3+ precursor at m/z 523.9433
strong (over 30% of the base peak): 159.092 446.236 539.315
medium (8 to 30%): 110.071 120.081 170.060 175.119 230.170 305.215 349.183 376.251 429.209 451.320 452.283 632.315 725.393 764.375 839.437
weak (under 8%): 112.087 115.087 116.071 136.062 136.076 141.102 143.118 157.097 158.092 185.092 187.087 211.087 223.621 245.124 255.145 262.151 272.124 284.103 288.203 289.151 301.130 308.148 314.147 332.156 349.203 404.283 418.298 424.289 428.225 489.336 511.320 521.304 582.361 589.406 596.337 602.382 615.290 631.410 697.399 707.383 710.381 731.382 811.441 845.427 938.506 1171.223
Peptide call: [TMTpro]-FSWNVWPSSR - high
Modifications: a TMTpro tag on the N-terminus | Chemical formula: C68[13C]7H105N17[15N]2O18 | Calculated mass: 1568.8061 Da | Matched intensity: 76% | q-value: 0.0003 | Order not shown by the fragments: none
Fragment annotation: imm(W) at 159.09, y4+ at 446.24, b2+ at 539.32, b4+ at 839.44, y5+ at 632.32, b1+ at 452.28, y1+ at 175.12, imm(F) at 120.08, intact tag at 305.22, b3+ at 725.39, y4-NH3+ at 429.21, y3+ at 349.18, y1-NH3+ at 158.09, y6+ at 731.38, a3+ at 697.40, b2-H2O+ at 521.30, a1+ at 424.29, y4-H2O+ at 428.23, a4+ at 811.44, y2+ at 262.15, y4++ at 223.62, PS internal at 185.09, y3-NH3+ at 332.16, b3-H2O+ at 707.38, y2-NH3+ at 245.12, PS-CO internal at 157.10, imm(R-NH3) at 112.09, b5+ at 938.51, a2+ at 511.32, y5-NH3++ at 308.15, y7+ at 845.43, WN internal at 301.13, y5-NH3+ at 615.29, PSS internal at 272.12

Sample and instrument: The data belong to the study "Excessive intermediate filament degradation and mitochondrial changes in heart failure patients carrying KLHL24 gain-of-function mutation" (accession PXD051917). The sample is from Homo sapiens. enzyme=trypsin. MS/MS on Orbitrap Exploris 480, fragmentation by HCD.